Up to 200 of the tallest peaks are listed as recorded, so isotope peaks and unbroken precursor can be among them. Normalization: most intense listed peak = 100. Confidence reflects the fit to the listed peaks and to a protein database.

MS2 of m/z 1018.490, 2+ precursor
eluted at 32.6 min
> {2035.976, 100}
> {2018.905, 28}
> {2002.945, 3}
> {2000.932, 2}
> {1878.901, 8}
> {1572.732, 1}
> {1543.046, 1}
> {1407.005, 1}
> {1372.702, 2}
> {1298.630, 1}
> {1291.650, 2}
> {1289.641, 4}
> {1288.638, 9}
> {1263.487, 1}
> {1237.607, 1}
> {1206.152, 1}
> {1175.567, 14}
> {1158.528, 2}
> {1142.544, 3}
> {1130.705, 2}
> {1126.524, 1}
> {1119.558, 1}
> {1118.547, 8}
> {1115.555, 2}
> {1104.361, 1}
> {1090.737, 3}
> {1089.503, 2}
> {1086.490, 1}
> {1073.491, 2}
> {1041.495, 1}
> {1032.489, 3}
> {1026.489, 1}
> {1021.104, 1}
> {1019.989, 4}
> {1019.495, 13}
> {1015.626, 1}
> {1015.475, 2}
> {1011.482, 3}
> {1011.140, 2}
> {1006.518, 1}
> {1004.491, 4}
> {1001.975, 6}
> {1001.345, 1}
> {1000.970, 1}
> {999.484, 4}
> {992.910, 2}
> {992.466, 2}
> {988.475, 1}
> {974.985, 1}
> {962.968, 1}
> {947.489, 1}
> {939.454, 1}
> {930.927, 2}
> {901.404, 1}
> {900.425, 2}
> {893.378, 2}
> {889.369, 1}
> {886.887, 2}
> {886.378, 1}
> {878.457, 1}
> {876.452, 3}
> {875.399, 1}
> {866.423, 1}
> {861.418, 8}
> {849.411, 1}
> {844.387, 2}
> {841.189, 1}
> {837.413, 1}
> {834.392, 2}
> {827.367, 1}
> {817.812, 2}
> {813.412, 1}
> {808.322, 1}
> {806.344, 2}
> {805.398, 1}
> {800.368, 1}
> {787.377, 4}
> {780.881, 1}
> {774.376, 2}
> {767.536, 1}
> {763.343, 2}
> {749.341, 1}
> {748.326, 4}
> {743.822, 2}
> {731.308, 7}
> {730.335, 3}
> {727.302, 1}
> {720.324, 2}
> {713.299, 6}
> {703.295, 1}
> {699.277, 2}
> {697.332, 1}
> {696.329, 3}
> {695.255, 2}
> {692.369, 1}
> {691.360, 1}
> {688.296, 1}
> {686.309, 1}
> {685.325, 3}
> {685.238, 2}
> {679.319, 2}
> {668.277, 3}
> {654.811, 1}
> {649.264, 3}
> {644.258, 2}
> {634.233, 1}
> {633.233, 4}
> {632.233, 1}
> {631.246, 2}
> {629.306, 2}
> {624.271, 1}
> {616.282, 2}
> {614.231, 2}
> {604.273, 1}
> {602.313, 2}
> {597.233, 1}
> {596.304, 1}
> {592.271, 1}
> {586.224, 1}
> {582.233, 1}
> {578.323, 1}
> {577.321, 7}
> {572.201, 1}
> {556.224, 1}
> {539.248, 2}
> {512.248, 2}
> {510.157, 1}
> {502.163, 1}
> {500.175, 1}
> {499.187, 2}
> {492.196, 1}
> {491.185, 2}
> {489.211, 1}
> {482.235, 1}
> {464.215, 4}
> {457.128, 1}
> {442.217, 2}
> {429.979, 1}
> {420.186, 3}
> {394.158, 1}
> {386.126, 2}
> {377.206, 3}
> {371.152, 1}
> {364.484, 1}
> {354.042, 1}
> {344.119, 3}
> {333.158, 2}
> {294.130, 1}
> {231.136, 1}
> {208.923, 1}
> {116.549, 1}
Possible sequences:
  SAFNNDVLGNGAANNLSETK - 99%
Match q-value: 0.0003; From protein: RagB/SusD domain protein (Fjoh_2044, A5FI96); Protein positions: 332-351; Taxon: Flavobacterium johnsoniae; Measured neutral mass: 2034.965 Da; Peptide ends: one end was not made by the enzyme; Order not shown by the fragments: F3-N4, N5-D6, E18-K20
Peak annotations:
231.136  y2-17
333.158  int(AFN)
344.119  int(NND)
377.206  y3
420.186  b4
577.321  y5
578.323  y5 M+1
631.246  b6-18
632.233  b6-17
649.264  b6
691.360  y6
692.369  y6 M+1
731.308  b7-17
748.326  b7
805.398  y7
844.387  b8-17
861.418  b8
876.452  y8
900.425  b9-18
901.404  b9-17
930.927  y18-17(2+)
939.454  y18(2+)
947.489  y9
974.985  y19(2+)
1004.491  y10
1032.489  b10
1089.503  b11
1118.547  y11
1119.558  y11 M+1
1142.544  b12-18
1158.528  y12-17
1175.567  y12
1288.638  y13
1289.641  y13 M+1
1572.732  b16
2035.976  p

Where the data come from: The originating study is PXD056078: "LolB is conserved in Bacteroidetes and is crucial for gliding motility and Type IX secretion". The sample was sourced from Flavobacterium johnsoniae. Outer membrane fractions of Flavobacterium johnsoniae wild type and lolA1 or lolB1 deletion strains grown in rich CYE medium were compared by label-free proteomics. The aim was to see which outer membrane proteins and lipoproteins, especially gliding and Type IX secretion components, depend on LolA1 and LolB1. Digestion: trypsin. The instrument was timsTOF Pro.